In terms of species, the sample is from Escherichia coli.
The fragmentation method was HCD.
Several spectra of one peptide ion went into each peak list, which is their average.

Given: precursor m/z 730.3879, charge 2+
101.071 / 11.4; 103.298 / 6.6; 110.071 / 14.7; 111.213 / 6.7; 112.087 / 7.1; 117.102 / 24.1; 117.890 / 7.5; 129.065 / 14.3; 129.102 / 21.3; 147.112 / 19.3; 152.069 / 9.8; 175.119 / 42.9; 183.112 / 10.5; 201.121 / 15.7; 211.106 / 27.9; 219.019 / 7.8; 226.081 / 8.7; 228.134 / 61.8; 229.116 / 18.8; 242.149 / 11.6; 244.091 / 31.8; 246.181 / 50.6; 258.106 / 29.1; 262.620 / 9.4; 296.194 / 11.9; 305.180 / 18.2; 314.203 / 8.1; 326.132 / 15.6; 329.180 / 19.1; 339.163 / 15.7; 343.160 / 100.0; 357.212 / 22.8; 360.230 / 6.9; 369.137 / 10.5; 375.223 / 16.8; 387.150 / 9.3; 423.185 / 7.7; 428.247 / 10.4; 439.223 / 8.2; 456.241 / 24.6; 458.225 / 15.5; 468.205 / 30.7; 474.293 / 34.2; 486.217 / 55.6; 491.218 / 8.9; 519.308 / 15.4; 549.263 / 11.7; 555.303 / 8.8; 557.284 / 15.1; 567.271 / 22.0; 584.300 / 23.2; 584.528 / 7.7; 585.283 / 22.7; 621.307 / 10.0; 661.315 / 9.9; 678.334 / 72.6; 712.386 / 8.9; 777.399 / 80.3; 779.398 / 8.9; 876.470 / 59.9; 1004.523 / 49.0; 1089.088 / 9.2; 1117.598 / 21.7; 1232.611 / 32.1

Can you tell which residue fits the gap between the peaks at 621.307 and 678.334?
Spacing 57.027 -> glycine (G), residue mass 57.021.

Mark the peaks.
175.12 [y1] | 360.23 [y3] | 621.31 [y5] | 678.33 [y6] | 777.40 [y7] | 876.47 [y8] | 1004.52 [y9] | 1117.60 [y10] | 1232.61 [y11] | 228.13 [b2] | 343.16 [b3] | 456.24 [b4] | 584.30 [b5] | 661.32 [y6-NH3] | 211.11 [b2-NH3] | 326.13 [b3-NH3] | 439.22 [b4-NH3] | 567.27 [b5-NH3] | 428.25 [a4] | 201.12 [internal-DL-CO] | 229.12 [internal-DL] | 242.15 [internal-LQ] | 244.09 [internal-QD] | 357.21 [internal-VVGT] | 101.07 [imm(Q)] | 112.09 [imm(R-NH3)]

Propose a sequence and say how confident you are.
VQDLQVVGTC(cam)GKR
Confidence: 99%
Could also be: n/a

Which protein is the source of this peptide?
DNA topoisomerase 4 subunit B (parE, P20083), residues 147 to 159.

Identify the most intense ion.
The peak at m/z 343.160 comes from b3, that is, the first 3 residues (VQD), charge 1+.

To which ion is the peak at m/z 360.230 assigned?
You are looking at y3 at m/z 360.230, which corresponds to the last 3 residues (GKR), charge 1+.

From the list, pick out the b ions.
b2, b3, b4 and b5.